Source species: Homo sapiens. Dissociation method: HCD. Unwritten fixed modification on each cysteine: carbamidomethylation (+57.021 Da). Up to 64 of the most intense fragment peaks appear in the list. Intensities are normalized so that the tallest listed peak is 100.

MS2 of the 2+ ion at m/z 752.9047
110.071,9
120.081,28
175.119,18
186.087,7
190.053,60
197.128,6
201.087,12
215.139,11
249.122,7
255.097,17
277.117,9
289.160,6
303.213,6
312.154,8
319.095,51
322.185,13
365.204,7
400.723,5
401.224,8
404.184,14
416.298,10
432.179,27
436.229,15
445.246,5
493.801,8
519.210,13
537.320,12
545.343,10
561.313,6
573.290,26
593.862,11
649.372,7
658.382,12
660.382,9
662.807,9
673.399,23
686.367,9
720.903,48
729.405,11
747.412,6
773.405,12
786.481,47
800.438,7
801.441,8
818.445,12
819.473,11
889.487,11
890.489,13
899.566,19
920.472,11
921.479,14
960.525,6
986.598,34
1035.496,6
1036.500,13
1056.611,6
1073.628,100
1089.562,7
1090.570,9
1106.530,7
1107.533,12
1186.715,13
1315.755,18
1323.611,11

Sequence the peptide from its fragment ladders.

In neutral form, the 2+ precursor at m/z 752.9047 has a mass of 1503.795 Da.

y series, read from the C-terminus, starting from water plus a proton (19.018):
y1 175.119: +156.101 = R
y2 303.213: +128.094 = K
y3 416.298: +113.085 = L/I
y4 545.343: +129.045 = E
y5 673.399: +128.056 = Q
y6 786.481: +113.082 = L/I
y7 899.566: +113.085 = L/I
y8 986.598: +87.032 = S
y9 1073.628: +87.030 = S
y10 1186.715: +113.087 = L/I
y11 1315.755: +129.040 = E
From the final y ion to the whole peptide (MH+): 189.05 = M(+15.99) with the terminal +42.01

The b ions, taken from the N-terminus, build up from a proton (1.007):
b1 190.053: +189.046 = M(+15.99) with the terminal +42.01
b2 319.095: +129.042 = E
b3 432.179: +113.084 = L/I
b4 519.210: +87.031 = S

The matching sequence is (ac)-M(ox)EISSILQELKR, which has a calculated mass of 1503.797 Da. The ladders do not distinguish L from I.

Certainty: 0.99
Assignments: y9 1073.628, b1 190.053, b2 319.095, precursor-CH4SO 2+ 720.903, y6 786.481, y8 986.598, b3 432.179, y5 673.399, y7 899.566, y11 1315.755, y1 175.119, b2-CH4SO 255.097, a3 404.184, b4 519.210, y10 1186.715, y11 2+ 658.382, y9 2+ 537.320, y10 2+ 593.862, y4 545.343, y3 416.298, y8 2+ 493.801, y11-H2O 2+ 649.372, y9-NH3 1056.611, y2 303.213